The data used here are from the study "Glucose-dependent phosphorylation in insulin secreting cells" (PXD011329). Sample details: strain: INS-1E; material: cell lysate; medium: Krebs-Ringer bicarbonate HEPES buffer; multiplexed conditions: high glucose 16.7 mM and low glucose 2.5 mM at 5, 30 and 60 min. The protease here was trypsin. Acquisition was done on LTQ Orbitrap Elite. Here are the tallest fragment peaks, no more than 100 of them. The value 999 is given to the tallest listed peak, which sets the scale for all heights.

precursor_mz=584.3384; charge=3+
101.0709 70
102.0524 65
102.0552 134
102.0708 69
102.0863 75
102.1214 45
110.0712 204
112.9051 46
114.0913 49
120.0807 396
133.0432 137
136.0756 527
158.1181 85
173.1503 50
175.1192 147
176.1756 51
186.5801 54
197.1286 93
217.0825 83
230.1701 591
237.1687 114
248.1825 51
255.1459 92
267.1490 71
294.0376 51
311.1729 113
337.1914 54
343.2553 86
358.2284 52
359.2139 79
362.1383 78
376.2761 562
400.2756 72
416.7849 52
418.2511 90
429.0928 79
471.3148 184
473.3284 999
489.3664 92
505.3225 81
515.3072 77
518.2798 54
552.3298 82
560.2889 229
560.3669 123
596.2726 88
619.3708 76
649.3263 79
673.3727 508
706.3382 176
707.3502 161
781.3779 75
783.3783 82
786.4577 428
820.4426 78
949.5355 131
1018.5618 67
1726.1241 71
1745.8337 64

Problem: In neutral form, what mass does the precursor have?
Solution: The m/z less the proton mass (1.00728), all multiplied by 3, is 1749.993 Da.

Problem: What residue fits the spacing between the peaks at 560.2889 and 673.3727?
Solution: The difference is 113.0838, which corresponds to leucine or isoleucine (L/I), residue mass 113.0841.

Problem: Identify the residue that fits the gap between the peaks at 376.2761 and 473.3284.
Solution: Observed 97.0523, residue mass 97.0528, matched to proline (P).

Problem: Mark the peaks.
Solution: 376.2761 y1; 473.3284 y2; 237.1687 y2++; 358.2284 y4++; 359.2139 b1; 560.2889 b3; 673.3727 b4; 786.4577 b5; 217.0825 internal SE; 102.0552 imm E; 136.0756 imm Y; 230.1701 tag ion

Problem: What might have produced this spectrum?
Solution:
1. [TMT6plex]-ENSLLYSEIPK[TMT6plex] (confidence 99%)

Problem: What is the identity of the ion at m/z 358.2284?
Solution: It is y4++ at m/z 358.2284: the last 4 residues (EIPK), charge 2+.

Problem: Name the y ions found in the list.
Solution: y1, y2 and y4.